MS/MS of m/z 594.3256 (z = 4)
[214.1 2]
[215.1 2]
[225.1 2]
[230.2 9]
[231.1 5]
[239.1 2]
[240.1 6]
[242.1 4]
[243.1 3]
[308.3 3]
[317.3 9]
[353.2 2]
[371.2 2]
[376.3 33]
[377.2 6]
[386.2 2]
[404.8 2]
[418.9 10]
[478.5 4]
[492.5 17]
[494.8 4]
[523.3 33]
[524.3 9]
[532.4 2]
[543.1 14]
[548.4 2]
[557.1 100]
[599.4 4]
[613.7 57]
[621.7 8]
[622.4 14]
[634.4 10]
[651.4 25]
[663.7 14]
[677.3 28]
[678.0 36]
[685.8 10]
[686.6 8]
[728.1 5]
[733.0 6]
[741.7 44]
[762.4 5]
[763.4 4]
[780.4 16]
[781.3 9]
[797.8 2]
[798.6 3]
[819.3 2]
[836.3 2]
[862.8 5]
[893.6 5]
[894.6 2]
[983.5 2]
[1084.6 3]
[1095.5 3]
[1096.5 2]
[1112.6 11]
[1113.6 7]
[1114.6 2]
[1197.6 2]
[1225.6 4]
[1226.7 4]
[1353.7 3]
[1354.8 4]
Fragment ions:
376.3 → y1
523.3 → y2
651.4 → y3
780.4 → y4
893.6 → y5
386.2 → b1
836.3 → b5
418.9 → b5^2
983.5 → b6
492.5 → b6^2
1112.6 → b7
557.1 → b7^2
1225.6 → b8
613.7 → b8^2
1353.7 → b9
677.3 → b9^2
741.7 → b10^2
634.4 → y3-NH3
762.4 → y4-H2O
819.3 → b5-NH3
1095.5 → b7-NH3
377.2 → y1 isotope
524.3 → y2 isotope
781.3 → y4 isotope
894.6 → y5 isotope
1096.5 → b7-NH3 isotope
1113.6 → b7 isotope
1226.7 → b8 isotope
1354.8 → b9 isotope
Call: [+229.1629]-RFSSEFELQQLEQFK[+229.1629] [0.99]
Mods: a TMT 6/10/11-plex tag on the N-terminus and a TMT 6/10/11-plex tag on K15; Formula: C103[13C]8H170N24[15N]2O31; Theoretical neutral mass: 2373.2734 Da; Precursor mass error: -0.1 ppm; Intensity explained: 69%; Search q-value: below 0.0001; Precursor neutral mass: 2373.273 Da

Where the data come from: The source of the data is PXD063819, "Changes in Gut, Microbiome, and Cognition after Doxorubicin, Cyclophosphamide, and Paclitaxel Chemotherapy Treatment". Organism(s): Mus musculus. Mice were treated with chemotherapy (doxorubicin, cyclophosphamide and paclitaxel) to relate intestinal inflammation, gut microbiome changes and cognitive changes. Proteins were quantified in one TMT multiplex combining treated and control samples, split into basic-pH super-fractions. Cleavage enzyme: trypsin. Mass spectrometer: Orbitrap Eclipse. Expect fragment mass errors of up to 0.5 m/z.